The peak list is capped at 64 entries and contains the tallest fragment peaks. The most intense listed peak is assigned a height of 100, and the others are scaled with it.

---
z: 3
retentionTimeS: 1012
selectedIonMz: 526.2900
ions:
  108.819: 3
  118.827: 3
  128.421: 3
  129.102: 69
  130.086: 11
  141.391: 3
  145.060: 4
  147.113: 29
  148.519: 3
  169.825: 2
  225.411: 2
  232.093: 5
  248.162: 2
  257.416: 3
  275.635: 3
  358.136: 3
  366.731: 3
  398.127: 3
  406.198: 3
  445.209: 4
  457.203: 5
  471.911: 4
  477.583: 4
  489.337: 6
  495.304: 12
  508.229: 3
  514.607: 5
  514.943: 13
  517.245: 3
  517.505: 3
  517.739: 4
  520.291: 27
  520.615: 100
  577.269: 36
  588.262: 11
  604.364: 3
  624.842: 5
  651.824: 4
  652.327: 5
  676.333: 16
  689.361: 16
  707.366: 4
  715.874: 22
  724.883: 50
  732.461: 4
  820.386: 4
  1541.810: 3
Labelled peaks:
* 147.113 = y1 +K
* 489.337 = y4 +TLK
* 604.364 = y5 +D
* 732.461 = y6 +K
* 366.731 = y6++
* 495.304 = y8++ +KE
* 624.842 = y11++ +SGD
* 689.361 = y12++ +E
* 724.883 = y13++ +A
* 588.262 = b6
* 651.824 = b12++
* 715.874 = b13++ +K
* 129.102 = y1-H2O
* 130.086 = y1-NH3
* 707.366 = b13-NH3++
* 520.291 = prec-H2O+++
* 520.615 = prec-NH3+++
* 145.060 = SG internal
* 652.327 = b12++ isotope
Suggested sequence: KAESGDKEKDTLKK
Confidence: 99%
Modified residues: none
Elemental formula: C66H117N19O25
Calculated monoisotopic mass: 1575.8468 Da
Precursor mass error: +0.9 ppm
Intensity explained: 72%
Cleavages seen: 9 of 13
From protein: SAFB-like transcription modulator (SLTM, Q9NWH9)
Location: 327-340
Species: Homo sapiens

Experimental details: Sample from Homo sapiens. Experimental condition: material: glioblastoma cell line cells. Tandem mass spectra were obtained by HCD.